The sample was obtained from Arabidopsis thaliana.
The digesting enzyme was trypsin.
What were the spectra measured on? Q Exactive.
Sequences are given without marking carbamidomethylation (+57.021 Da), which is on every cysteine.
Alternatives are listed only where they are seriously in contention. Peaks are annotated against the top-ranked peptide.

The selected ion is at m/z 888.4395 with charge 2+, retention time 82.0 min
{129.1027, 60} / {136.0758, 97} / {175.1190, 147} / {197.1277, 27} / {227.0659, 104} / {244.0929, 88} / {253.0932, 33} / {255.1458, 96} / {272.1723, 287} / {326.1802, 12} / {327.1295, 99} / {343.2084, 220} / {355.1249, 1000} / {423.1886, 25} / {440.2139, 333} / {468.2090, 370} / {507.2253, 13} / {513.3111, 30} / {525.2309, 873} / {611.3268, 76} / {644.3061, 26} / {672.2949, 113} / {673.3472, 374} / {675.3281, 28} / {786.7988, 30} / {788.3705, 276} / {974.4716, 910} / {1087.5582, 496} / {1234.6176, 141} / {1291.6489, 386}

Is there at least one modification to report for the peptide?
No modifications to list.

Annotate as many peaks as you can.
175.1190 [y1+ +R]; 272.1723 [y2+ +P]; 343.2084 [y3+ +A]; 513.3111 [y5+ +GL]; 673.3472 [y6+ +C]; 788.3705 [y7+ +D]; 974.4716 [y9+ +SV]; 1087.5582 [y10+ +I]; 1234.6176 [y11+ +F]; 1291.6489 [y12+ +G]; 244.0929 [b2+ +QD]; 255.1458 [y2-NH3+]; 326.1802 [y3-NH3+]; 227.0659 [b2-NH3+]; 355.1249 [b3-NH3+]; 468.2090 [b4-NH3+]; 525.2309 [b5-NH3+]; 672.2949 [b6-NH3+]

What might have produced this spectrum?
QDQIGFISVDCGLAPR, 0.99

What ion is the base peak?
m/z: 355.1249 | Ion: b3-NH3+ | Description: the first 3 residues (QDQ), charge 1+ after loss of ammonia

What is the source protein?
non-specific serine/threonine protein kinase (AT9943_LOCUS3650, A0A7G2E038), residues 1299 to 1314 (other genes whose proteins hold it: 5).

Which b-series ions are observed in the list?
b2.

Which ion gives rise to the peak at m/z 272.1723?
Peak m/z 272.1723 -> y2+: the last 2 residues (PR), charge 1+.